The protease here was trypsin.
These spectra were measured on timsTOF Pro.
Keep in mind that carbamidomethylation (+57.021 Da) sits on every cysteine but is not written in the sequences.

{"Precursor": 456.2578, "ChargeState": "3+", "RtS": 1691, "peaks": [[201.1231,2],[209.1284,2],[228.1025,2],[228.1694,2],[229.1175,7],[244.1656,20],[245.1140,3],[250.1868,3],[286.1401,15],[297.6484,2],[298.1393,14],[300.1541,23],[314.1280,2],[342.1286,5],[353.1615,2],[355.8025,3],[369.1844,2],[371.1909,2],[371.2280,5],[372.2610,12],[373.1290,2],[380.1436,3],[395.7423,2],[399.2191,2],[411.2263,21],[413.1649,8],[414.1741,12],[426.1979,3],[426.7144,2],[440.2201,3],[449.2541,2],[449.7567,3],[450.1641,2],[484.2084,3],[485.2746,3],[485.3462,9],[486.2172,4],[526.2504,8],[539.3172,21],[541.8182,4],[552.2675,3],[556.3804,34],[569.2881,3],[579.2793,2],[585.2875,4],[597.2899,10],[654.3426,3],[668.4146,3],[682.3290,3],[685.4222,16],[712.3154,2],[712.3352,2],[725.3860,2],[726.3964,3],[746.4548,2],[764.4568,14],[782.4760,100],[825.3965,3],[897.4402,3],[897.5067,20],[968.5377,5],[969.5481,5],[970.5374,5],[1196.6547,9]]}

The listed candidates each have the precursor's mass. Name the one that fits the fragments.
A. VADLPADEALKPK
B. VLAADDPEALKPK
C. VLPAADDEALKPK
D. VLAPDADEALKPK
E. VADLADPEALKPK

E.

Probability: 99%
Peak annotations:
201.1231,internal DL-CO
229.1175,internal DL
244.1656,y2
286.1401,b3
298.1393,internal PEA
300.1541,internal ADL
342.1286,internal DPE
371.1909,internal ADLA
371.2280,a4
372.2610,y3
399.2191,b4
411.2263,internal PEAL
413.1649,internal ADPE
449.2541,y8^2
485.3462,y4
539.3172,internal PEALK
556.3804,y5
585.2875,b6
654.3426,a7
682.3290,b7
685.4222,y6
764.4568,y7-H2O
782.4760,y7
897.5067,y8
968.5377,y9
969.5481,y9 iso1
1196.6547,y11